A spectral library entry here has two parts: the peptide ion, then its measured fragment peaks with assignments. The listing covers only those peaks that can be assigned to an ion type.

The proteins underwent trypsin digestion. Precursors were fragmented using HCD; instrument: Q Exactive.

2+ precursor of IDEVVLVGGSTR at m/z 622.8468
158.0916 3 y1-NH3
175.1181 17 y1
185.1639 8 VL-CO internal
201.1224 7 a2
213.1587 9 VL internal
217.0811 3 DE-CO internal
229.1174 7 b2
245.0754 18 DE internal
259.1387 3 y2-NH3
276.1652 3 y2
330.1643 3 a3
340.1481 2 b3-H2O
344.1433 54 DEV internal
358.1587 30 b3
363.1966 3 y3
420.2181 10 y4
429.2324 8 a4
439.2191 5 b4-H2O
443.2116 5 DEVV internal
457.2275 38 b4
460.2115 5 y5-NH3
477.2393 75 y5
528.2988 6 a5
556.2951 9 b5
559.2783 3 y6-NH3
576.3071 58 y6
669.3775 3 b6
672.3666 2 y7-NH3
689.3904 100 y7
788.4578 57 y8
Estimated confidence: 99%